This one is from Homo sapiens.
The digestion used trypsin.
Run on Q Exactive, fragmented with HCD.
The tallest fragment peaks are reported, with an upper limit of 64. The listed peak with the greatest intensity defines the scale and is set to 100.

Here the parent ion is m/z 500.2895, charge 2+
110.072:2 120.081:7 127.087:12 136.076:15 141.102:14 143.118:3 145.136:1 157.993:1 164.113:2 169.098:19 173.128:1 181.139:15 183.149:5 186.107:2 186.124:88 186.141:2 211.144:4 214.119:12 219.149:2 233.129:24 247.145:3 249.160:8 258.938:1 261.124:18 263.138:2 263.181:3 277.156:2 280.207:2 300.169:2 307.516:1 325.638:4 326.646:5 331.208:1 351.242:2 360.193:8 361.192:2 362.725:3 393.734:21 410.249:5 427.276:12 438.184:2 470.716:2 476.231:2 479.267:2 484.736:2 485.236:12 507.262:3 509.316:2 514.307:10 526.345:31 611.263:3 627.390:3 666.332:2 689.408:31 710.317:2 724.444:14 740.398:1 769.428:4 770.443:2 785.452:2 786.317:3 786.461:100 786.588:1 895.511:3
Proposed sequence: NVPYVFVR[Label:13C(6)] (confident)
Modified residues: a heavy SILAC label on R8
Calculated mass: 998.5645 Da
Mass error: -0.0 ppm
Cleavages seen: 6 of 7
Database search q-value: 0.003
Taxon: Homo sapiens
Neutral mass: 998.564 Da
Peaks accounted for:
- 120.08: imm. F
- 136.08: imm. Y
- 164.11: y1-NH3+
- 181.14: y1+
- 186.12: a2+
- 214.12: b2+
- 219.15: int. VF-CO
- 233.13: int. PY-CO
- 247.15: int. VF
- 261.12: int. PY
- 263.14: int. YV
- 263.18: y2-NH3+
- 280.21: y2+
- 360.19: int. VPY
- 393.73: y6++
- 410.25: y3-NH3+
- 427.28: y3+
- 507.26: int. PYVF
- 509.32: y4-NH3+
- 526.35: y4+
- 689.41: y5+
- 769.43: y6-NH3+
- 786.46: y6+